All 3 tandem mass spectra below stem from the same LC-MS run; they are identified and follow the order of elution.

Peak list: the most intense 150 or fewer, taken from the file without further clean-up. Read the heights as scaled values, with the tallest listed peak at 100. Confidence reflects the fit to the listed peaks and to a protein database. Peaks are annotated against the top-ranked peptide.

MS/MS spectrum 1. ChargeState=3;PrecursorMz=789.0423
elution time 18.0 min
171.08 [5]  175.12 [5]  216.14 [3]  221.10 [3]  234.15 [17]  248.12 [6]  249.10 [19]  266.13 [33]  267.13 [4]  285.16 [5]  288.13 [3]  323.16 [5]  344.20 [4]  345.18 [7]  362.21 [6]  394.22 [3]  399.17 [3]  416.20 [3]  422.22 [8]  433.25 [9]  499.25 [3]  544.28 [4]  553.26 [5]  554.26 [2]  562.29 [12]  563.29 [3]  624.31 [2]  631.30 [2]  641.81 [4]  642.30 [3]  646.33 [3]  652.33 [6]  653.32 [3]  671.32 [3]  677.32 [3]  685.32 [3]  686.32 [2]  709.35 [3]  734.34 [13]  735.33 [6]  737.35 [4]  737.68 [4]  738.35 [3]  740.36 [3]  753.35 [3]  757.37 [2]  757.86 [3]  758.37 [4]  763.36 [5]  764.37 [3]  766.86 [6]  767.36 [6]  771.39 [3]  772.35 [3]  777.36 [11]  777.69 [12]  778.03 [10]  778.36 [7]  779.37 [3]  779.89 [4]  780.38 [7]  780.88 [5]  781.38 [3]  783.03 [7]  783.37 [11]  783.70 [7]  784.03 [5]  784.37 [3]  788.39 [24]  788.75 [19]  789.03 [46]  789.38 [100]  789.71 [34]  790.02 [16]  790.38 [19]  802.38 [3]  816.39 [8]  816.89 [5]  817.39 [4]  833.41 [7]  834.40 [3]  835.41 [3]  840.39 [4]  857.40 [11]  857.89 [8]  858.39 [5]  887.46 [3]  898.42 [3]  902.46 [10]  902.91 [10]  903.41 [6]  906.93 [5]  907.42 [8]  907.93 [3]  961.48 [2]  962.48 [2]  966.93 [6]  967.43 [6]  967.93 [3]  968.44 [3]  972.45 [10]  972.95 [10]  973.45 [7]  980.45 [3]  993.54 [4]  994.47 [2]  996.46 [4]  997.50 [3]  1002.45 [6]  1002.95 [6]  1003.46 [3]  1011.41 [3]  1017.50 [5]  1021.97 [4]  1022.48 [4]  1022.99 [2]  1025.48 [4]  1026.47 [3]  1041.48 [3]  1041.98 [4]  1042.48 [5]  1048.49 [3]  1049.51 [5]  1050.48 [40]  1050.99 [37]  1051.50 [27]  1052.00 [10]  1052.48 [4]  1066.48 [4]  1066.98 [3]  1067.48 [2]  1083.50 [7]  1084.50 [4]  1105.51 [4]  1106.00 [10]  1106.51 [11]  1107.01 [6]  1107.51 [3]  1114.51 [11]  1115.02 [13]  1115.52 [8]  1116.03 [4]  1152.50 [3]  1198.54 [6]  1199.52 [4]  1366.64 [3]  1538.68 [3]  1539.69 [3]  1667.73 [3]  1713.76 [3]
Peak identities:
234.15,y_2 +SK
362.21,y_3 +Q
433.25,y_4 +A
562.29,y_5 +E
677.32,y_6 +D
734.34,y_7 +G
833.41,y_8 +V
996.46,y_9 +Y
1083.50,y_10 +S
1198.54,y_11 +D
763.36,y_14^2 +GQK[+14.0157]
1713.76,y_16 +GM
857.40,y_16^2
906.93,y_17^2 +V
972.45,y_18^2 +M
1021.97,y_19^2 +V
1050.48,y_20^2 +G
1114.51,y_21^2 +Q
266.13,b_2 +HQ
422.22,b_4 +GV
553.26,b_5 +M
652.33,b_6 +V
709.35,b_7 +G
840.39,b_8 +M
1025.48,b_10 +GQ
641.81,b_12^2 +K[+14.0157]D
685.32,b_13^2 +S
766.86,b_14^2 +Y
816.39,b_15^2 +V
966.93,b_18^2 +GDE
1002.45,b_19^2 +A
1066.48,b_20^2 +Q
216.14,y_2-18
344.20,y_3-18
345.18,y_3-17
544.28,y_5-18
898.42,y_17-17^2
1041.48,y_20-18^2
1041.98,y_20-17^2
1105.51,y_21-18^2
1106.00,y_21-17^2
248.12,b_2-18
249.10,b_2-17
757.86,b_14-18^2
394.22,a_4
783.03,p-18^3
285.16,int(QGV)
416.20,int(QGVM)
267.13,b_2 isotope
554.26,b_5 isotope
563.29,y_5 isotope
653.32,b_6 isotope
758.37,b_14-18^2 isotope
767.36,b_14^2 isotope
783.37,p-18^3 isotope
783.70,p-18^3 2nd isotope
784.03,p-18^3 3rd isotope
816.89,b_15^2 isotope
817.39,b_15^2 2nd isotope
857.89,y_16^2 isotope
858.39,y_16^2 2nd isotope
907.42,y_17^2 isotope
907.93,y_17^2 2nd isotope
967.43,b_18^2 isotope
967.93,b_18^2 2nd isotope
968.44,b_18^2 3rd isotope
972.95,y_18^2 isotope
973.45,y_18^2 2nd isotope
1002.95,b_19^2 isotope
1003.46,b_19^2 2nd isotope
1042.48,y_20-17^2 isotope
1050.99,y_20^2 isotope
1051.50,y_20^2 2nd isotope
1052.00,y_20^2 3rd isotope
1066.98,b_20^2 isotope
1067.48,b_20^2 2nd isotope
1084.50,y_10 isotope
1106.51,y_21-17^2 isotope
1107.01,y_21-17^2 2nd isotope
1107.51,y_21-17^2 3rd isotope
Proposed peptides:
1) HQGVMVGMGQK[+14.0157]DSYVGDEAQSK | 85%
Elemental formula: C98H157N29O35S2
Share of listed intensity explained: 53%

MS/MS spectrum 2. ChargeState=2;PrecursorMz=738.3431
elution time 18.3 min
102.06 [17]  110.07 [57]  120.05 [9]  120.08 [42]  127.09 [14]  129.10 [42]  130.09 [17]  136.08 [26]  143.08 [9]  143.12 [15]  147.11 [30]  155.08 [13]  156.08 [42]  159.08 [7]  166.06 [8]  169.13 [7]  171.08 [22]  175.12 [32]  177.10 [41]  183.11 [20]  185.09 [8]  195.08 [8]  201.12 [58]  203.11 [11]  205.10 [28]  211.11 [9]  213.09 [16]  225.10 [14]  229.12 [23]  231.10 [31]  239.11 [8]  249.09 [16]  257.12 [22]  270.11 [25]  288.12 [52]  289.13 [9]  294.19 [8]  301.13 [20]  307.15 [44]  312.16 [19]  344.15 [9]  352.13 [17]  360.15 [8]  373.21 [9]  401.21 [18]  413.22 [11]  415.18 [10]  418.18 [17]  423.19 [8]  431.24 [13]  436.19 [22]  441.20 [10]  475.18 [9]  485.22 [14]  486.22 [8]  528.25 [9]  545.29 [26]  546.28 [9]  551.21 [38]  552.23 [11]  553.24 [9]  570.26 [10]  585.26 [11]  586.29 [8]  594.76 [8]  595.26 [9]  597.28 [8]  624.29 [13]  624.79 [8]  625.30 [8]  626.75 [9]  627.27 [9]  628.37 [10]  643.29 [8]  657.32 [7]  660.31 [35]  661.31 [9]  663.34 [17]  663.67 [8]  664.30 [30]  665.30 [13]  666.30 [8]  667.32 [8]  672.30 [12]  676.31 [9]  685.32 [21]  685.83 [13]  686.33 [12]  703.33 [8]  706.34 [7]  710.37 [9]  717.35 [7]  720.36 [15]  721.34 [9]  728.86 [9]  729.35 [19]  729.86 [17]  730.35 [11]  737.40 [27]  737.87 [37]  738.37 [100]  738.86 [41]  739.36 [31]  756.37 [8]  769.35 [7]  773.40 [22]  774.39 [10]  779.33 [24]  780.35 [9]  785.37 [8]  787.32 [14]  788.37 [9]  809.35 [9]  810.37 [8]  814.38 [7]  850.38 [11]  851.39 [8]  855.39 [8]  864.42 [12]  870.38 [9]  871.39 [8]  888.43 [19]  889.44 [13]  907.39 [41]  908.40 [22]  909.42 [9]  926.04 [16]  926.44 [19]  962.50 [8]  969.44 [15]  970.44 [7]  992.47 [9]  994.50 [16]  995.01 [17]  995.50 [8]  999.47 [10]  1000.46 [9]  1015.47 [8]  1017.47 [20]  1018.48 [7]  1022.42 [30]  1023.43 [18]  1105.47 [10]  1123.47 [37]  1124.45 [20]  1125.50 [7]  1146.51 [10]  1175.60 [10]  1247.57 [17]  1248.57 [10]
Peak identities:
147.11,y_1 +K
294.19,y_2 +F
431.24,y_3 +H
545.29,y_4 +N
660.31,y_5 +N[+0.9840]
773.40,y_6 +L
888.43,y_7 +D
1017.47,y_8 +E
1146.51,y_9 +E
1247.57,y_10 +T
624.29,y_10^2
229.12,b_2 +EV
129.10,y_1-18
130.09,y_1-17
643.29,y_5-17
756.37,y_6-17
999.47,y_8-18
211.11,b_2-18
312.16,b_3-18
441.20,b_4-18
102.06,a_1
201.12,a_2
344.15,int(DLN[+0.9840])
110.07,H immonium
120.08,F immonium
624.79,y_10^2 isotope
625.30,y_10^2 2nd isotope
661.31,y_5 isotope
1018.48,y_8 isotope
1248.57,y_10 isotope
Proposed peptides:
1) EVTEEDLN[+0.9840]NHFK | 85%
2) EVTEEDLNN[+0.9840]HFK | 10%
Too few site-determining ions to place the modification firmly.
Elemental formula: C63H94N16O25
Share of listed intensity explained: 24%

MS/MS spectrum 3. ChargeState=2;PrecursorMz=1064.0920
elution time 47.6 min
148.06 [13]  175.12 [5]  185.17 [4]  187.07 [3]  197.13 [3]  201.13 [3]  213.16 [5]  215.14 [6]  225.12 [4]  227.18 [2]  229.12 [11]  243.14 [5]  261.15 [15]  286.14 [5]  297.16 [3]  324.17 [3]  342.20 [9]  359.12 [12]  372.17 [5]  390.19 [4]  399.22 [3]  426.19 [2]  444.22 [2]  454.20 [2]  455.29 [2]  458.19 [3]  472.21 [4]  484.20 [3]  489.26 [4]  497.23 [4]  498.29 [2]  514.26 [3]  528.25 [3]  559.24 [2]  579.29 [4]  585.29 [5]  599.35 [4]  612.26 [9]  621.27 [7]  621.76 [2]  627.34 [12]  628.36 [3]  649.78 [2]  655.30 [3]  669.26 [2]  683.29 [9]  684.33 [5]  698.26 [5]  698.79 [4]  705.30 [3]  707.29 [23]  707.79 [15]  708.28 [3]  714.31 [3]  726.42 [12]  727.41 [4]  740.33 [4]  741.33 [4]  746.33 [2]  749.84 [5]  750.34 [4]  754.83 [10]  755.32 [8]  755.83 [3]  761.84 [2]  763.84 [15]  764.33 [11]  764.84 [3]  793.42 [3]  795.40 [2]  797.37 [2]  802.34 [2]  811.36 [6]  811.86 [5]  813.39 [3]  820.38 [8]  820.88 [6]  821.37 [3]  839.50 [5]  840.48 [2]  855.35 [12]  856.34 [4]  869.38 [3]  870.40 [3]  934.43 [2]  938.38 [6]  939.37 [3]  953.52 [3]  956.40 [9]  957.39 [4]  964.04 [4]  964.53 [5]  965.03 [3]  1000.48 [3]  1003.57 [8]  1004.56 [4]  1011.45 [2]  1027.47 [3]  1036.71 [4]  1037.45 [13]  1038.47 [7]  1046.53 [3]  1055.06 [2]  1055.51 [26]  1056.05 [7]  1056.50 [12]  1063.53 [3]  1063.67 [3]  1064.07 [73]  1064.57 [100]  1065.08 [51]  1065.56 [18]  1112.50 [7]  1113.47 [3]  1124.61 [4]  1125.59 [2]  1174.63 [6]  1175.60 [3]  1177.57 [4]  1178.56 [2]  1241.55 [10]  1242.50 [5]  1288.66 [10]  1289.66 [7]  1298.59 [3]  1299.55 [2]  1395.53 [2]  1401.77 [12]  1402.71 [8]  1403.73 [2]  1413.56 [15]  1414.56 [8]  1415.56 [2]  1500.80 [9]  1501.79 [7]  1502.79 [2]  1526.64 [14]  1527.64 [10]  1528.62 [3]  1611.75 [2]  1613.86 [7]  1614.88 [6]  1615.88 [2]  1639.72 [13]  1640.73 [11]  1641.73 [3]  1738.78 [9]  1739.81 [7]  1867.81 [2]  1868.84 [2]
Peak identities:
175.12,y_1 +R
579.29,y_4 +FQE
793.42,y_6 +TI
1003.57,y_8 +PI
1174.63,y_10 +GN
1288.66,y_11 +N
1401.77,y_12 +I
1500.80,y_13 +V
964.04,y_17^2
514.26,b_5
627.34,b_6 +L
726.42,b_7 +V
839.50,b_8 +I
1124.61,b_11 +NGN
497.23,b_5-17
599.35,a_6
964.53,y_17^2 isotope
965.03,y_17^2 2nd isotope
1289.66,y_11 isotope
1501.79,y_13 isotope
1502.79,y_13 2nd isotope
Proposed peptides:
1) AENGK[+14.0157]LVINGNPITIFQER | 85%
Elemental formula: C94H155N27O29
Share of listed intensity explained: 12%

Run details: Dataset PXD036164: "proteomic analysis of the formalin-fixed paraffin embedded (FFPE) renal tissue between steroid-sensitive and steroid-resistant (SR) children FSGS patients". The specimen is from Homo sapiens. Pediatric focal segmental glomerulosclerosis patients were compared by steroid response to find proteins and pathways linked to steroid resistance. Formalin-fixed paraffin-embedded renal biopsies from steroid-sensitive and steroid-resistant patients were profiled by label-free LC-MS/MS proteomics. Sample conditions: material: kidney biopsy, formalin-fixed paraffin-embedded; clinical group: focal segmental glomerulosclerosis (children). Proteins were cut into peptides with trypsin. Fragmentation by HCD; spectra measured on Q Exactive HF.